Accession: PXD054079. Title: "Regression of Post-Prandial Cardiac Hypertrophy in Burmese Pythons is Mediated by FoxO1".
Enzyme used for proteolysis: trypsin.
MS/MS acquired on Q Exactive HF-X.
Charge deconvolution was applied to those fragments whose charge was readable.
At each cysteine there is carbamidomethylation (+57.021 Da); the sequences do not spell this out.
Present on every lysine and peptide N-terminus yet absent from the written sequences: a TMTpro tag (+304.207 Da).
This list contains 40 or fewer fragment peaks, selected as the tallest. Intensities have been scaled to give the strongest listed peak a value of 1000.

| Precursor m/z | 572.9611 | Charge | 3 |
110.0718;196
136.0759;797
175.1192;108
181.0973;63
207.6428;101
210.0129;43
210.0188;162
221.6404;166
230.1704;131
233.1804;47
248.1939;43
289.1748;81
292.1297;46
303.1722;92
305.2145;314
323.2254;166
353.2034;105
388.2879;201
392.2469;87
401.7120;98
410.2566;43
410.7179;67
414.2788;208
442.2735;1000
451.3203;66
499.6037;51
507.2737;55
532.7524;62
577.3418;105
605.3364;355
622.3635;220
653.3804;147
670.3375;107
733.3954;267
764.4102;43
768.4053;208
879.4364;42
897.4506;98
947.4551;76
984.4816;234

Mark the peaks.
y3 +KSD (653.3804); y4 +D (768.4053); y5 +E (897.4506); y6 +S (984.4816); b1 +H (442.2735); b1 2+ (221.6404); b2 +Y (605.3364); b2 2+ (303.1722); b3 +Q (733.3954); b4 2+ +S (410.7179); b6 2+ +ED (532.7524); y5-H2O (879.4364); b4-H2O 2+ (401.7120); a1 (414.2788); a2 (577.3418); YQ internal (292.1297); SEDK internal (764.4102); imm. H (110.0718); imm. Y (136.0759); tag ion (305.2145)

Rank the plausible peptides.
HYQSEDKSD
Confidence in the match: very high
Runners-up: n/a

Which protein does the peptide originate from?
General transcription factor IIF subunit 2 (GTF2F2, A0A9F2R4U7), residues 254 to 262.